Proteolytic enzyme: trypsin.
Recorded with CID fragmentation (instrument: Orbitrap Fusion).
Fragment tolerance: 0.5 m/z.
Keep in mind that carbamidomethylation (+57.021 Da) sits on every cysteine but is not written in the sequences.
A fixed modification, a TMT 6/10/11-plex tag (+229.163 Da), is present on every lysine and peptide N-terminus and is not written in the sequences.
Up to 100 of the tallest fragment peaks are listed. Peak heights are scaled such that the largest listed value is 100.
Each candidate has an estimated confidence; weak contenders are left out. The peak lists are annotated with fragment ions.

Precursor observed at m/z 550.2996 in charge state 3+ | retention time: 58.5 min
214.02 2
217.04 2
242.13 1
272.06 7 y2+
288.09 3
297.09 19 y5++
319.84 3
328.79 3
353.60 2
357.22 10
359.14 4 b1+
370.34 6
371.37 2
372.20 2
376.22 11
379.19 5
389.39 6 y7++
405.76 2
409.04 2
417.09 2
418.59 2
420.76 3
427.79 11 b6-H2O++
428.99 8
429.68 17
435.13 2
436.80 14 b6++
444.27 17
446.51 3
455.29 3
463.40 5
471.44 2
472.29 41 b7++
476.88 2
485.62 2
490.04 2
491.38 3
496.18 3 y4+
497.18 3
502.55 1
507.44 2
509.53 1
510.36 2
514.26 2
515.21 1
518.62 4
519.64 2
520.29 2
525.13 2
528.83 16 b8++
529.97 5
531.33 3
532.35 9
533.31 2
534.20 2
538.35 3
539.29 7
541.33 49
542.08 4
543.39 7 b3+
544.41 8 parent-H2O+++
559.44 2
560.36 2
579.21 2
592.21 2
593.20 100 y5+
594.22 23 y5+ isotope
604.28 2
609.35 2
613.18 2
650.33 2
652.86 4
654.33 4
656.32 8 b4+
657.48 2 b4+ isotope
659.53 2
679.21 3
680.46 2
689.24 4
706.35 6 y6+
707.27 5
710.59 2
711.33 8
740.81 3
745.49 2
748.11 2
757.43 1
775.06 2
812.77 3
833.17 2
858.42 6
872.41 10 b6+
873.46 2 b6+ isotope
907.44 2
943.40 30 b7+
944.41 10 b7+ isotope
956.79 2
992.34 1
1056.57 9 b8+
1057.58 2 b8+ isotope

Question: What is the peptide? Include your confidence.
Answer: EPSLTDAIPSHPR (confidence 99%)

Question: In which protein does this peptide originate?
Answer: Inositol polyphosphate 4-phosphatase type II (INPP4B, O15327), residues 561 to 573.